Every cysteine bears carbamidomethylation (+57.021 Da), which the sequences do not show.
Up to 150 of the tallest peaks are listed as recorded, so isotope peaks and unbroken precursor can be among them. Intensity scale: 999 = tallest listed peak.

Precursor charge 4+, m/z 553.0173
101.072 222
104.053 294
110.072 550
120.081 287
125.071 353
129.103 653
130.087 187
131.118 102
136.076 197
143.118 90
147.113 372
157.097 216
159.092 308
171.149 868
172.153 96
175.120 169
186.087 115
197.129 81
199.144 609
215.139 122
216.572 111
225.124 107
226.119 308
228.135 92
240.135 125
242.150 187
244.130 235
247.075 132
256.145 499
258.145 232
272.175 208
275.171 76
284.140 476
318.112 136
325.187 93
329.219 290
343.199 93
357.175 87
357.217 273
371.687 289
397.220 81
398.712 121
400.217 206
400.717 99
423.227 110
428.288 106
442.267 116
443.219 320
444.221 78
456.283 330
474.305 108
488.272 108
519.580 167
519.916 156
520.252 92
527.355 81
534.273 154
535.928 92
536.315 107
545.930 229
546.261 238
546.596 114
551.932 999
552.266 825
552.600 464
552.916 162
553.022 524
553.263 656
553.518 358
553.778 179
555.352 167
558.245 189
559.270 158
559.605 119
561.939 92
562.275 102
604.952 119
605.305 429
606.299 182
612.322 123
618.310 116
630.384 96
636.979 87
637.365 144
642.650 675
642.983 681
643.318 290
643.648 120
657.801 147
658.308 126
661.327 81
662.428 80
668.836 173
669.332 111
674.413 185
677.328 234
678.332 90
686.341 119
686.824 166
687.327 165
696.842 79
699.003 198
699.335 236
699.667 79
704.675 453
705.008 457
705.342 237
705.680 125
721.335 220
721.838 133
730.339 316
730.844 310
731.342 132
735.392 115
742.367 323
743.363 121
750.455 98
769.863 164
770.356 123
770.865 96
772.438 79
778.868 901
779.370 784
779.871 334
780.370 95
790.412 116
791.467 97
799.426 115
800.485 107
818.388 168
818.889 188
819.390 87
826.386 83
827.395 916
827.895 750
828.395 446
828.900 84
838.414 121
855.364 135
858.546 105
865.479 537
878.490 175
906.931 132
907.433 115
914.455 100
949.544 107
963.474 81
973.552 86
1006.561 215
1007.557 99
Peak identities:
Imm-Q 101.07
Imm-M 104.05
Imm-H 110.07
y(1)-18 129.10
y(1)-17 130.09
y(1) 147.11
Imm-W 159.09
a(2) 256.15
y(2)-17 258.15
y(2) 275.17
b(2) 284.14
LEN internal 357.18
y(6)^2 371.69
b(3) 397.22
b(6)^2 398.71
y(4) 534.27
precursor^4 553.02
b(14)^3 559.27
b(14)^3 13C 559.61
y(14)^3 561.94
y(14)^3 13C 562.28
y(15)^3 604.95
y(5) 605.31
b(10)^2 618.31
y(16)^3 642.65
y(16)^3 13C 642.98
y(16)^3 13C2 643.32
y(16)^3 13C3 643.65
y(11)^2 657.80
y(11)^2 13C 658.31
b(11)^2 668.84
b(11)^2 13C 669.33
y(17)^3 704.68
y(17)^3 13C 705.01
y(17)^3 13C2 705.34
y(17)^3 13C3 705.68
y(6) 742.37
b(14)^2 838.41
y(15)^2 906.93
y(15)^2 13C 907.43
y(16)^2 963.47
Suggested sequence: PWLENRVPENTMHAMQQK - good, 90%
Modifications: none | Elemental formula: C95H149N29O28S2 | Monoisotopic mass: 2208.0568 Da | Mass error: -7.6 ppm | Backbone bonds with an ion: 13 of 17 | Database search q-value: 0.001 | From protein: Alpha-actinin-1 (Actn1, Q7TPR4) | Protein positions: 295-312 | Precursor neutral mass: 2208.040 Da | Specificity: one end was not made by the enzyme | Order not shown by the fragments: N5-R6, P8-N10, M15-Q16

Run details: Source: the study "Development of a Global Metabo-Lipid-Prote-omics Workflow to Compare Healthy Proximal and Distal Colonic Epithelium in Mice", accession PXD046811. Taxonomy: Mus musculus. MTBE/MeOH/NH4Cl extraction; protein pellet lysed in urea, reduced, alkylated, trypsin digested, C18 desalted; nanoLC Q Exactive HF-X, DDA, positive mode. Sample details: genotype: wild type; health: healthy. Enzyme: trypsin. Instrument used: Q Exactive HF-X. Fragmentation used: HCD.